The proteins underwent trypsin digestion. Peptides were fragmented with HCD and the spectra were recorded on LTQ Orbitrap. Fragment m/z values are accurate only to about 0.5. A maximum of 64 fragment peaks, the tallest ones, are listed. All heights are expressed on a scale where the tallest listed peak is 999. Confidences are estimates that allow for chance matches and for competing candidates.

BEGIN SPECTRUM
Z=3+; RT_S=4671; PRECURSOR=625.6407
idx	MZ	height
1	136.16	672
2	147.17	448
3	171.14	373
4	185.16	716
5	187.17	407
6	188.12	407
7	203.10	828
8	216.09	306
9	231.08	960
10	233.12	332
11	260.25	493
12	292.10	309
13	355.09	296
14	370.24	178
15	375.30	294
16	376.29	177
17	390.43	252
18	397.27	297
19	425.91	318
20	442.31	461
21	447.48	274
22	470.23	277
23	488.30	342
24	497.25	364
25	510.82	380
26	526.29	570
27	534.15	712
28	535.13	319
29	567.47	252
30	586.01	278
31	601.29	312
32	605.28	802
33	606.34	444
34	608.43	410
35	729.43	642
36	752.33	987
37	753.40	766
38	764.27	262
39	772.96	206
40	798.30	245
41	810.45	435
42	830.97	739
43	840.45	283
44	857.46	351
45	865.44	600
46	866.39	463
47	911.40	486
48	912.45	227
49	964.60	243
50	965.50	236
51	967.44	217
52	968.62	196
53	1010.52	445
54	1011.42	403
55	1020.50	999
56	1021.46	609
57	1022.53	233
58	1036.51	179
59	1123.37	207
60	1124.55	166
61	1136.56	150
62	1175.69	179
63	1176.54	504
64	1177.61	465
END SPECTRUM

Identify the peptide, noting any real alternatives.
1. NTDIC[+57.0215]HGLVIFAGNDTK (prob. 99%)

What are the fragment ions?
y1: 147.17
a2: 188.12
b2: 216.09
b8-H2O++: 447.48
y5: 534.15
y5 iso1: 535.13
y6: 605.28
y7: 752.33
y14++: 772.96
b7: 798.30
y8: 865.44
b8: 911.40
b8 iso1: 912.45
y9: 964.60
b9: 1010.52

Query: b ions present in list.
b2, b7, b8 and b9.

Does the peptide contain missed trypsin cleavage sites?
No site was missed.